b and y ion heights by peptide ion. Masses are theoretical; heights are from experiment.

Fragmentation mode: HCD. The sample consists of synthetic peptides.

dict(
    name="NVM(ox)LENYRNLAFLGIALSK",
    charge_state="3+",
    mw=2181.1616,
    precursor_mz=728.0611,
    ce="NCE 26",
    peaks=[(147.113, 5, "y1"), (214.119, 24, "b2"), (234.145, 2, "y2"), (347.229, 2, "y3"), (361.154, 20, "b3"), (418.266, 2, "y4"), (474.238, 3, "b4"), (575.769, 10, "b9^2+"), (588.372, 29, "y6"), (603.281, 2, "b5"), (632.311, 17, "b10^2+"), (651.898, 4, "y12^2+"), (667.830, 15, "b11^2+"), (701.456, 12, "y7"), (733.430, 8, "y13^2+"), (741.364, 6, "b12^2+"), (790.451, 18, "y14^2+"), (826.417, 2, "b14^2+"), (848.524, 24, "y8"), (854.973, 29, "y15^2+"), (911.515, 40, "y16^2+"), (919.561, 18, "y9"), (985.032, 100, "y17^2+")]
)

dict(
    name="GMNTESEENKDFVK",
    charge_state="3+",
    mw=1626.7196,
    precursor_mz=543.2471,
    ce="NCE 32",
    peaks=[(147.113, 46, "y1"), (189.069, 28, "b2"), (246.181, 15, "y2"), (303.112, 2, "b3"), (375.711, 8, "y6^2+"), (393.250, 23, "y3"), (404.160, 2, "b4"), (440.232, 2, "y7^2+"), (504.753, 6, "y8^2+"), (508.277, 15, "y4"), (548.269, 46, "y9^2+"), (612.791, 29, "y10^2+"), (636.372, 6, "y5"), (663.315, 51, "y11^2+"), (720.336, 100, "y12^2+"), (750.414, 16, "y6"), (879.457, 16, "y7"), (1008.500, 13, "y8"), (1095.532, 46, "y9"), (1224.574, 19, "y10")]
)

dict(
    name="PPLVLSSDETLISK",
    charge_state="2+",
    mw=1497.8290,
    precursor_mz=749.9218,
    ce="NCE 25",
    peaks=[(147.113, 51, "y1"), (195.113, 11, "b2"), (234.145, 100, "y2"), (308.197, 31, "b3"), (347.229, 34, "y3"), (407.265, 45, "b4"), (520.349, 26, "b5"), (561.361, 13, "y5"), (701.395, 89, "y13^2+"), (809.440, 17, "b8"), (979.494, 41, "y9"), (1039.531, 38, "b10"), (1092.578, 39, "y10"), (1152.615, 39, "b11"), (1191.647, 30, "y11"), (1265.699, 51, "b12")]
)

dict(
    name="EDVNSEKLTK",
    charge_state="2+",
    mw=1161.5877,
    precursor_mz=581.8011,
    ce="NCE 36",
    peaks=[(147.113, 36, "y1"), (245.077, 100, "b2"), (248.160, 40, "y2"), (344.145, 8, "b3"), (353.211, 7, "y6^2+"), (361.245, 27, "y3"), (410.232, 18, "y7^2+"), (458.188, 2, "b4"), (459.766, 17, "y8^2+"), (489.340, 28, "y4"), (517.280, 8, "y9^2+"), (545.220, 2, "b5"), (618.382, 18, "y5"), (705.414, 68, "y6"), (819.457, 90, "y7"), (915.442, 3, "b8"), (918.525, 23, "y8"), (1033.552, 6, "y9")]
)

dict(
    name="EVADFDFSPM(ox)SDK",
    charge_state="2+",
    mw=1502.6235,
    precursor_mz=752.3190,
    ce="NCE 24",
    peaks=[(147.113, 32, "y1"), (229.118, 48, "b2"), (300.155, 30, "b3"), (593.260, 59, "y5"), (680.292, 81, "y6"), (827.360, 62, "y7"), (942.387, 100, "y8"), (1089.456, 40, "y9"), (1204.483, 28, "y10"), (1275.520, 82, "y11")]
)

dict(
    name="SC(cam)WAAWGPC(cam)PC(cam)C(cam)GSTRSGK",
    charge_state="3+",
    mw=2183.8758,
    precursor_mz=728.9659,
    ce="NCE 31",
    peaks=[(147.113, 8, "y1"), (248.070, 61, "b2"), (434.149, 23, "b3"), (505.186, 11, "b4"), (506.719, 2, "y9^2+"), (555.245, 26, "y10^2+"), (576.224, 8, "b5"), (635.260, 11, "y11^2+"), (683.787, 54, "y12^2+"), (692.369, 11, "y7"), (712.297, 100, "y13^2+"), (805.337, 60, "y14^2+"), (840.856, 40, "y15^2+"), (852.399, 12, "y8"), (876.374, 28, "y16^2+"), (969.414, 24, "y17^2+"), (1012.430, 9, "y9"), (1109.483, 66, "y10"), (1269.513, 4, "y11"), (1366.566, 12, "y12"), (1423.588, 9, "y13")]
)

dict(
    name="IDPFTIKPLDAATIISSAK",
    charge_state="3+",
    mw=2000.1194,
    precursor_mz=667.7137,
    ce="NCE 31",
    peaks=[(147.113, 12, "y1"), (229.118, 46, "b2"), (305.182, 7, "y3"), (326.171, 14, "b3"), (360.219, 8, "y7^2+"), (392.214, 24, "y4"), (456.763, 11, "b8^2+"), (505.298, 68, "y5"), (593.838, 14, "y12^2+"), (618.382, 34, "y6"), (657.885, 27, "y13^2+"), (714.427, 13, "y14^2+"), (719.430, 52, "y7"), (764.951, 74, "y15^2+"), (790.467, 22, "y8"), (838.485, 58, "y16^2+"), (861.504, 14, "y9"), (887.011, 100, "y17^2+"), (912.519, 9, "b8"), (944.525, 20, "y18^2+"), (976.531, 17, "y10"), (1186.668, 67, "y12")]
)

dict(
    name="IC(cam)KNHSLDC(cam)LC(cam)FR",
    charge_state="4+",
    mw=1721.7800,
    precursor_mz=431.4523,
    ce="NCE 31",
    peaks=[(161.597, 1, "y2^2+"), (175.119, 18, "y1"), (241.613, 4, "y3^2+"), (274.122, 10, "b2"), (322.187, 38, "y2"), (370.679, 3, "b6^2+"), (427.221, 4, "b7^2+"), (482.218, 100, "y3"), (484.735, 25, "b8^2+"), (564.750, 13, "b9^2+"), (595.302, 9, "y4"), (621.292, 2, "b10^2+"), (653.319, 2, "b5"), (740.351, 3, "b6"), (853.435, 2, "b7"), (968.462, 4, "b8")]
)